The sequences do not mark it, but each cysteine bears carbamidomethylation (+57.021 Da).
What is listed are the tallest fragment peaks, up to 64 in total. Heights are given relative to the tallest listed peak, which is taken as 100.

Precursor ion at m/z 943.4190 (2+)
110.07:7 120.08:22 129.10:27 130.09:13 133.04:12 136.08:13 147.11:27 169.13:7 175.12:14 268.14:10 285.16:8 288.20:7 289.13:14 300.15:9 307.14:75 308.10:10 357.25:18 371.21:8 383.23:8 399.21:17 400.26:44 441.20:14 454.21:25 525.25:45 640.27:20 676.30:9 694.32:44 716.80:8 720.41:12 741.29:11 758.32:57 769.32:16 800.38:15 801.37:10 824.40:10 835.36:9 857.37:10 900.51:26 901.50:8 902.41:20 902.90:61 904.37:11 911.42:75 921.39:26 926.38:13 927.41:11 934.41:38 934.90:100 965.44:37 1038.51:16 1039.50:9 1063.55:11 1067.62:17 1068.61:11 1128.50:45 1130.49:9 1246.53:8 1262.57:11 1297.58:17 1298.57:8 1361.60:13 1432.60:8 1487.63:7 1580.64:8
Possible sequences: {"QRNPM[Oxidation]DYPVEDAFCK": "99%"}
Molecular formula: C80H120N22O27S2
Calculated monoisotopic mass: 1884.8135 Da
Error: +5.3 ppm
Cleavages seen: 10 of 14
Protein match: Retinoic acid-induced protein 3 (GPRC5A, Q8NFJ5)
Protein positions: 271-285
Precursor neutral mass: 1884.823 Da
Labelled peaks: imm(F) at 120.08, y1-H2O at 129.10, y1-NH3 at 130.09, imm(C(cam)) at 133.04, imm(Y) at 136.08, y1 at 147.11, b2-NH3 at 268.14, b2 at 285.16, y2-H2O at 289.13, y2 at 307.14, internal FC at 308.10, a3 at 371.21, b3 at 399.21, internal PVED at 441.20, y3 at 454.21, y4 at 525.25, y5 at 640.27, b6-CH4SO at 694.32, b12++ at 716.80, b6-NH3 at 741.29, b6 at 758.32, y6 at 769.32, p-CH4SO++ at 911.42, b7 at 921.39, p-H2O++ at 934.41, p-NH3++ at 934.90, y8 at 965.44, y9 at 1128.50, b10 at 1246.53, b11-CH4SO at 1297.58, b12 at 1432.60, y12 at 1487.63

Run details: The sample was prepared from Homo sapiens. Sample details: material: cell line; strain: SNU119. Digestion of the proteins employed trypsin. MS/MS fragmentation: HCD.